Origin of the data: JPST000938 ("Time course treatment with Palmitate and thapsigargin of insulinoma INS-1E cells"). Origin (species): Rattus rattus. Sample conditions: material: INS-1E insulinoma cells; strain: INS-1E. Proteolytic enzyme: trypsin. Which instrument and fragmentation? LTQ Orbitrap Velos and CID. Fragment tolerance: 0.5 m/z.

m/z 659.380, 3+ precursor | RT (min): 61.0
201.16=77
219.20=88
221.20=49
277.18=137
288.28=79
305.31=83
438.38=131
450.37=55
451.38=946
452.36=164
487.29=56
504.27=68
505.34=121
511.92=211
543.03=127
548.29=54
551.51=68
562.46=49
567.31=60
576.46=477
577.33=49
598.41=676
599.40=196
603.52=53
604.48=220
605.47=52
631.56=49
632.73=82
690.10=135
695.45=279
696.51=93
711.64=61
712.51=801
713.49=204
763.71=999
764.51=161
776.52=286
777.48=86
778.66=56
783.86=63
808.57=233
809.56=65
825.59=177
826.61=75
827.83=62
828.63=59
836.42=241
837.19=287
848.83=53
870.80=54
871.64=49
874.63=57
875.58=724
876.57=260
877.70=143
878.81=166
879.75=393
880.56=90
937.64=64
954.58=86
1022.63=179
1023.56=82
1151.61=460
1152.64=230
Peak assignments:
- y_1 +K(itraq8), 451.38
- y_2 +F, 598.41
- y_3 +N, 712.51
- y_4 +L, 825.59
- y_5 +E, 954.58
- y_6^2+ +F, 551.51
- b_2 +(itraq8)-SL, 505.34
- b_3 +V, 604.48
- b_5 +GD, 776.52
- b_6 +V, 875.58
- b_6^2+, 438.38
- b_7 +F, 1022.63
- b_7^2+, 511.92
- b_8 +E, 1151.61
- b_10^2+ +LN, 690.10
- b_11^2+ +F, 763.71
- y_3-17, 695.45
- y_4-17, 808.57
- y_5-17, 937.64
- b_2-18, 487.29
- a_3 or b_8^2+, 576.46
- y_1 iso1, 452.36
- y_2 iso1, 599.40
- b_3 iso1, 605.47
- y_3-17 iso1, 696.51
- y_3 iso1, 713.49
- b_5 iso1, 777.48
- y_4-17 iso1, 809.56
- y_4 iso1, 826.61
- b_6 iso1, 876.57
- b_7 iso1, 1023.56
- b_8 iso1, 1152.64
Leading candidate: (itraq8)-SLVGDVFELNFK(itraq8)
Match confidence: very high, 99%
Modifications: an iTRAQ 8-plex tag on the N-terminus and an iTRAQ 8-plex tag on K12
Formula: C78[13C]14H146N20[15N]2O25
Intensity explained: 74%
Backbone bonds with an ion: 9 of 11
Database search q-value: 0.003
Source protein: Dolichyl-diphosphooligosaccharide--protein glycosyltransferase subunit 2 (Rpn2, P25235)
Peptide ends: one end was not made by the enzyme